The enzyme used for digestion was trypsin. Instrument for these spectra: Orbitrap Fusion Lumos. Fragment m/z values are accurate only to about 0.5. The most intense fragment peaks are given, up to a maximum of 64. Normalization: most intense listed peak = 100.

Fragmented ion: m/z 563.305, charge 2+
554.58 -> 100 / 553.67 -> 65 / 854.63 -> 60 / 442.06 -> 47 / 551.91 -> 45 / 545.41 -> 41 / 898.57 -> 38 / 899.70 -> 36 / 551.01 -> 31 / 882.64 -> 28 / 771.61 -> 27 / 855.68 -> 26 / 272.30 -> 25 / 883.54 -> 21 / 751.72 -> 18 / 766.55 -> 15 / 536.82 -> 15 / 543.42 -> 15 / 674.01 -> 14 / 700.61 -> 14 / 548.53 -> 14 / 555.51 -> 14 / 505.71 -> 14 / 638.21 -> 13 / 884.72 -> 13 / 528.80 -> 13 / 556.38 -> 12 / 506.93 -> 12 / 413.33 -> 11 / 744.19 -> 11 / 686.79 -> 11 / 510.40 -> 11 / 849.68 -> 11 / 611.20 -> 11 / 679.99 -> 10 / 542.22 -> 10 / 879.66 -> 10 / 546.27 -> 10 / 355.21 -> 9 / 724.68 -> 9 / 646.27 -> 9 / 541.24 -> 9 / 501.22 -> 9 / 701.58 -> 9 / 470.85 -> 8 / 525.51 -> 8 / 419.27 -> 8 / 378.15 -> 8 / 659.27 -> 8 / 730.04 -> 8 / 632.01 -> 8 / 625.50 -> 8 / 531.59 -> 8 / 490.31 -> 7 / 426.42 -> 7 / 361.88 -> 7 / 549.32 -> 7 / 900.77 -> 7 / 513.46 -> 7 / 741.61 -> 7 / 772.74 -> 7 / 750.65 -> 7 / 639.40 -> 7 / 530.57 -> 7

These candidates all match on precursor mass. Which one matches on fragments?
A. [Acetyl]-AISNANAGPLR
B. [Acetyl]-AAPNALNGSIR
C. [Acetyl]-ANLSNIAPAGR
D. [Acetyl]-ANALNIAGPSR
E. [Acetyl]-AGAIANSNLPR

Selected: E, [Acetyl]-AGAIANSNLPR. In terms of matched b and y ions, the counts are 5 for A, 6 for B, 4 for C, 3 for D and 9 for E.

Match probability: 99%
Ions assigned: 272.30 y2; 700.61 y6; 771.61 y7; 426.42 b5; 741.61 b8; 854.63 b9; 554.58 precursor-H2O++; 772.74 y7 isotope; 855.68 b9 isotope